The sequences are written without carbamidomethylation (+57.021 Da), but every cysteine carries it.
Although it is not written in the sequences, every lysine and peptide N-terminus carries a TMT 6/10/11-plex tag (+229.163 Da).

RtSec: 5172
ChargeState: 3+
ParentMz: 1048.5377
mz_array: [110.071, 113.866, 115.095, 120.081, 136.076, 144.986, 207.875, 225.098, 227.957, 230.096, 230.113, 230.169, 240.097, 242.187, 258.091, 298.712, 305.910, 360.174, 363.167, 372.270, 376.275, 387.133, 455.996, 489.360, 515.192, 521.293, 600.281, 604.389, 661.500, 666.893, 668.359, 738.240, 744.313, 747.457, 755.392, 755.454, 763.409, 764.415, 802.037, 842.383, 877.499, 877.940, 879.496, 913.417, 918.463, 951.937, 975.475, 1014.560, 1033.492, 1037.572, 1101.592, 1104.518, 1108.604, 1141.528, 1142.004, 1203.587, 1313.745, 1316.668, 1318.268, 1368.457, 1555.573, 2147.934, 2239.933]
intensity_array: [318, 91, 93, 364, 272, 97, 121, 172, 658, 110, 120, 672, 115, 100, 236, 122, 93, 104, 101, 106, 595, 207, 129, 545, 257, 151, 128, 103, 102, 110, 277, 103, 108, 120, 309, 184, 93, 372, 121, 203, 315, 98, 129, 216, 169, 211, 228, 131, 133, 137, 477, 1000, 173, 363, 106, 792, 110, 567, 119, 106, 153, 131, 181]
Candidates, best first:
#1 YQFSYGEVIPCEQLVSHLCDIK (confident, 99%)
PTMs: only the fixed ones; Matched intensity: 62%; Cleavages seen: 16 of 21; Source protein: Proteasome subunit alpha type-4 (Prosalpha3, P18053); Position in protein: 97-118; Stretches of unproven order: Y1-Q2, P10-Q13, L14-V15
Peak identities: 1104.52 b7; 1203.59 b8; 230.17 tag ion; 376.28 y1; 1316.67 b9; 489.36 y2; 1101.59 y7; 764.42 y4; 120.08 F immonium; 110.07 H immonium; 877.50 y5; 755.39 b4; 668.36 b3; 136.08 Y immonium; 515.19 int. PCEQ; 258.09 int. PC; 975.48 b6; 387.13 int. PCE; 225.10 int. SH; 918.46 b5; 521.29 b2; 1014.56 y6; 1313.75 y9; 230.10 int. PC-CO; 604.39 y3; 363.17 int. QFS

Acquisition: This sample is of Drosophila melanogaster origin. 18-24 h embryos lysed in NP40 buffer; anti-HA magnetic bead IP; methanol/chloroform precipitation, trypsin digestion, TMT10plex labelling, pooled; MudPIT (C18/SCX) nanoLC-MS/MS with data-dependent HCD on Orbitrap. Conditions of this sample: material: embryos; time: 18-24 h after egg laying; extract: anti-HA immunoprecipitation; mixed conditions: BRWD3-HA IP and Oregon-R control IP, 3 replicates each. The digest was prepared with trypsin. The instrument in this experiment was Orbitrap Fusion; ions were fragmented by HCD.